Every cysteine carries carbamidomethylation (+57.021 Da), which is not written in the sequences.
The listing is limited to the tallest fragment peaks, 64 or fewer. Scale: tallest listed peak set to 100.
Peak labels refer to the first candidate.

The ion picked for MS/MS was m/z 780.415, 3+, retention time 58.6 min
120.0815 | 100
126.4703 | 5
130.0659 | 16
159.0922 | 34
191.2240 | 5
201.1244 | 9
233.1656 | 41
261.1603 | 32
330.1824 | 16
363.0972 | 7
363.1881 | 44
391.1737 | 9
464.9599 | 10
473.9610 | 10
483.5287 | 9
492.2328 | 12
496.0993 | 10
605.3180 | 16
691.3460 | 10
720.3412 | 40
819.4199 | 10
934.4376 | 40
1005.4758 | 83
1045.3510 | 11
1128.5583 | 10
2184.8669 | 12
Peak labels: imm F (120.0815), y2-NH3^2+ (130.0659), imm W (159.0922), internal LS (201.1244), a2 (233.1656), b2 (261.1603), b3-H2O (330.1824), y3 (363.1881), y4 (492.2328), y5 (605.3180), y6 (720.3412), y7 (819.4199), y8 (934.4376), y9 (1005.4758)
Peptide: LFSVLSLAWGFIADVDLESEK (90%)
Formula: C110H167N23O33
Calculated monoisotopic mass: 2338.2097 Da
Share of listed intensity explained: 82%
Protein: Sphingosine kinase 1 (SPHK1, Q9NYA1)
Precursor neutral mass: 2338.223 Da

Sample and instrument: Sample organism: Homo sapiens. Protease: trypsin. The data were collected using HCD fragmentation.